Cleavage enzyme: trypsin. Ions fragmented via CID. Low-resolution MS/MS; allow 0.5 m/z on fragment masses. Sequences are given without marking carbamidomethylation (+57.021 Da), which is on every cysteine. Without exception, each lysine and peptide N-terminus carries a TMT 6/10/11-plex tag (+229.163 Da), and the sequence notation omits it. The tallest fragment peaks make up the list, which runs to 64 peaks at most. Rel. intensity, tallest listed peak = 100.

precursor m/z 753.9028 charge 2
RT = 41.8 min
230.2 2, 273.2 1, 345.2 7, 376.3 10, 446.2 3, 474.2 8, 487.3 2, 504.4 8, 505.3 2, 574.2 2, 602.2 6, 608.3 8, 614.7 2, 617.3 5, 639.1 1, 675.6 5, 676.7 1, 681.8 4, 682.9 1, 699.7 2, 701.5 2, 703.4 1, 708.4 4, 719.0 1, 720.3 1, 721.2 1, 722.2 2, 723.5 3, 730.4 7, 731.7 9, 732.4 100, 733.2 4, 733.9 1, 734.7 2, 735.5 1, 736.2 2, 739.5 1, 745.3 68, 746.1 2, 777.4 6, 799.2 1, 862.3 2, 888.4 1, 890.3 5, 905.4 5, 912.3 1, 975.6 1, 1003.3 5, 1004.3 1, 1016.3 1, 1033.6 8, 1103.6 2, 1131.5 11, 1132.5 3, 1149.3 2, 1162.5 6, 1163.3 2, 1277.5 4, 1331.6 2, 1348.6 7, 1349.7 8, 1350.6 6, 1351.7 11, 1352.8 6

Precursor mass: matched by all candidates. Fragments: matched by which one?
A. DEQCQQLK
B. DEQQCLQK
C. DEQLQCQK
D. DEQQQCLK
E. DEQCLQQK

Option B, DEQQCLQK. Totals of matched b and y ions: 11 for A, 14 for B, 10 for C, 10 for D and 11 for E.

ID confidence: 99%
Matched peaks:
345.2 b1
376.3 y1
446.2 a2
474.2 b2
504.4 y2
505.3 y2 M+1
602.2 b3
617.3 y3
730.4 b4
745.3 prec-H2O²⁺
777.4 y4
890.3 b5
905.4 y5
1003.3 b6
1004.3 b6 M+1
1033.6 y6
1131.5 b7
1132.5 b7 M+1
1162.5 y7
1163.3 y7 M+1